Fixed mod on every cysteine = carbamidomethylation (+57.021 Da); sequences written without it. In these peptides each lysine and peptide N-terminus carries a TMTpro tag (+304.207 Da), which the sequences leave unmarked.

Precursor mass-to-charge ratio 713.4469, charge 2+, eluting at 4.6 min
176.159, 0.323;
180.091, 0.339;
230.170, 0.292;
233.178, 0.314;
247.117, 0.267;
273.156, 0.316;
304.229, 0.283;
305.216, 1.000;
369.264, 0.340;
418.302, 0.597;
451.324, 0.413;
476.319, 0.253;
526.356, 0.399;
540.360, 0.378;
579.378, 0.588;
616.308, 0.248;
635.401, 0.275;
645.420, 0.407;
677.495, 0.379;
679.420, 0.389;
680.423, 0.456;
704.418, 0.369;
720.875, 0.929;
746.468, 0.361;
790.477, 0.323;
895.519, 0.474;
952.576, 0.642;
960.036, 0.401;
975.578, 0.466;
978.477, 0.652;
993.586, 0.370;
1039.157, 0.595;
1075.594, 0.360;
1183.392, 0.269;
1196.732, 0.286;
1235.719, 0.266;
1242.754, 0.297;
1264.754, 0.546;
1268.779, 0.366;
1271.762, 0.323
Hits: {"LLNTTQK": "99%"}
Modifications: only the fixed ones
Precursor mass error: -3.9 ppm
Intensity explained: 29%
Cleavages seen: 6 of 6
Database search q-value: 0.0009
Protein: Dystonin (DST, Q03001)
Residues: 3600-3606
Organism: Homo sapiens
Observed mass: 1424.879 Da
Residues whose order the peaks leave open: none
Assigned peaks:
| m/z | ion |
|---|---|
| 451.324 | y1 |
| 579.378 | y2 |
| 680.423 | y3 |
| 895.519 | y5 |
| 418.302 | b1 |
| 645.420 | b3 |
| 746.468 | b4 |
| 975.578 | b6 |
| 305.216 | tag ion |

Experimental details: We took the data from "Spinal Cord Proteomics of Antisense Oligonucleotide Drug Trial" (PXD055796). Sample from Homo sapiens. Recorded for this sample: run type: fraction series; material: spinal cord tissue; extract: high-pH reversed-phase peptide fraction; fraction: 25. Digested with trypsin. The measurements used Orbitrap Astral as the mass spectrometer and HCD for fragmentation.